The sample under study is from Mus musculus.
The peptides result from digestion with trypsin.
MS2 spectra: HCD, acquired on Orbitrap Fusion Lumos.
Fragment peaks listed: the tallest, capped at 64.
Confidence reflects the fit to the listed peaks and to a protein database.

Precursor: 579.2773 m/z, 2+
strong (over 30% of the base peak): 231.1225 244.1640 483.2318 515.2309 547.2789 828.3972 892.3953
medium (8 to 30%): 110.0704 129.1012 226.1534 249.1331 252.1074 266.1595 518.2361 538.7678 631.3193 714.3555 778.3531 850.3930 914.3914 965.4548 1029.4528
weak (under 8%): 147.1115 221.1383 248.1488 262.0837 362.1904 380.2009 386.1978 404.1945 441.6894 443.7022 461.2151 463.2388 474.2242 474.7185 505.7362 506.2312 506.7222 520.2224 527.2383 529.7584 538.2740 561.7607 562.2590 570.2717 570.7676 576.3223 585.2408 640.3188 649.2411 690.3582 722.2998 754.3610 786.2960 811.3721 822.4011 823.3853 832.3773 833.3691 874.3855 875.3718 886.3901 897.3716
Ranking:
1. KHNM[Oxidation]LGGC[Carbamidomethyl]PK	very high, 99%
Modified residues: oxidation on M4 and carbamidomethylation on C8 | Chemical formula: C47H80N16O14S2 | Error: -7.0 ppm | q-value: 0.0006 | Protein match: Glutathione S-transferase class-mu 26 kDa isozyme (P08515) | Taxon: Schistosoma japonicum | Neutral mass: 1156.540 Da
Peak labels: y1 (147.1115); y2 (244.1640); y3 (404.1945); y4 (461.2151); y5 (518.2361); y6 (631.3193); y7 (778.3531); y8 (892.3953); y9 (1029.4528); y9^2+ (515.2309); b2 (266.1595); b3 (380.2009); b4 (527.2383); b5 (640.3188); b7 (754.3610); b8 (914.3914); y1-18 (129.1012); y2-18 (226.1534); y7-64 (714.3555); y8-64 (828.3972); y8-17 (875.3718); y9-64 (965.4548); y9-64^2+ (483.2318); y9-17^2+ (506.7222); b2-18 (248.1488); b2-17 (249.1331); b3-18 (362.1904); b4-64 (463.2388); b5-64 (576.3223); b8-64 (850.3930); b8-17 (897.3716); parent-64^2+ (547.2789); parent-18^2+ (570.2717); parent-17^2+ (570.7676); HN internal (252.1074); NM[Oxidation] internal (262.0837); immonium H (110.0704)